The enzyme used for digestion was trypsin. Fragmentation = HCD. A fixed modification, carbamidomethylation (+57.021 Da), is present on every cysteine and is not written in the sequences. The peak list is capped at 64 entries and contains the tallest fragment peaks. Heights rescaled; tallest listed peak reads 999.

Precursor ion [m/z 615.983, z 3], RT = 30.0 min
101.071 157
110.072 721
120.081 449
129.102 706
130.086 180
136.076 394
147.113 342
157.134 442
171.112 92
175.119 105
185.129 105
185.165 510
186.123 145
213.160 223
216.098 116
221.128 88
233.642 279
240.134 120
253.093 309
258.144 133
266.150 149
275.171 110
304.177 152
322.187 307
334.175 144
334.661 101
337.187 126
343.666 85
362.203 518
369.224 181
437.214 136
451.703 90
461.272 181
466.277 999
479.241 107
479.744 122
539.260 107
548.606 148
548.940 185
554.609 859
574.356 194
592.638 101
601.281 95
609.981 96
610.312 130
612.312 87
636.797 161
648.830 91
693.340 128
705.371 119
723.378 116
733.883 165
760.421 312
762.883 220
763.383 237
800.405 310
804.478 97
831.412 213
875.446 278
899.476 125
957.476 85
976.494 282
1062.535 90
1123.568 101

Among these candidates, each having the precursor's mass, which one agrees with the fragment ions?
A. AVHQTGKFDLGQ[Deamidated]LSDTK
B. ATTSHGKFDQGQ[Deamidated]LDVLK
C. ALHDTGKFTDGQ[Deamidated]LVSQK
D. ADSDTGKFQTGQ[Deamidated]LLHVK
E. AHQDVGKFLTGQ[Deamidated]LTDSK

ALHDTGKFTDGQ[Deamidated]LVSQK, listed as C. Count the b and y ions that match: 2 for A, 1 for B, 18 for C, 1 for D and 1 for E.

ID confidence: 0.99
Marked peaks: 147.11 [y1 +K], 275.17 [y2 +Q], 362.20 [y3 +S], 461.27 [y4 +V], 574.36 [y5 +L], 760.42 [y7 +GQ[Deamidated]], 875.45 [y8 +D], 976.49 [y9 +T], 1123.57 [y10 +F], 705.37 [y13²⁺ +TGK], 762.88 [y14²⁺ +D], 831.41 [y15²⁺ +H], 554.61 [y15³⁺], 185.13 [b2 +AL], 322.19 [b3 +H], 437.21 [b4 +D], 723.38 [b7 +TGK], 636.80 [b12²⁺], 693.34 [b13²⁺ +L], 129.10 [y1-H2O], 130.09 [y1-NH3], 258.14 [y2-NH3], 479.74 [y9-H2O²⁺], 304.18 [b3-H2O], 157.13 [a2], 609.98 [precursor-H2O³⁺], 610.31 [precursor-NH3³⁺], 185.17 [internal LV-CO], 186.12 [internal GK], 213.16 [internal LV], 216.10 [internal SQ], 253.09 [internal HD], 101.07 [imm Q], 110.07 [imm H], 120.08 [imm F], 763.38 [y14²⁺ iso1]